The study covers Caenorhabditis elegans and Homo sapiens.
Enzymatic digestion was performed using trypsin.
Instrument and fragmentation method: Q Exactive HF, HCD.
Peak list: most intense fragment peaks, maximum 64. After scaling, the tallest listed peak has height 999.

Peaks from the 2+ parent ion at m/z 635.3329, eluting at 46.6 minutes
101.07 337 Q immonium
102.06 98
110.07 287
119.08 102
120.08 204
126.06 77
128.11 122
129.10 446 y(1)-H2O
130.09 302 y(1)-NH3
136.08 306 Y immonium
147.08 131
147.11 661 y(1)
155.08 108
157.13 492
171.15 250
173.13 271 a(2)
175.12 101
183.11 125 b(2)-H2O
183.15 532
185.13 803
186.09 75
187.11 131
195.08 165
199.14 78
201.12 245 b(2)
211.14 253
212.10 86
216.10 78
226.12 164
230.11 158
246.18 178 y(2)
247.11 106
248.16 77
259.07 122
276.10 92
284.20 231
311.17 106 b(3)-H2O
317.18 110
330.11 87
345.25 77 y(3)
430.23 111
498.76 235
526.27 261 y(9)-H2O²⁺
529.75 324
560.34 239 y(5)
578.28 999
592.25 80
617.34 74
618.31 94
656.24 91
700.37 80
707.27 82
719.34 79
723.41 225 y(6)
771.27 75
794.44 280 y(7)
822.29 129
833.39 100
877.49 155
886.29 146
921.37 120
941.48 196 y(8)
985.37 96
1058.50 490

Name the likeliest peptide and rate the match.
VTQM(+15.99)AYSQVVK
Match confidence: 99%

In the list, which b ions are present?
b2.

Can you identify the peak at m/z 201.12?
m/z 201.12 is due to b(2), that is, the first 2 residues (VT), charge 1+.

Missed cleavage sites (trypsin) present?
It has none.

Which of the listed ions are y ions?
y1, y2, y3, y5, y6, y7 and y8.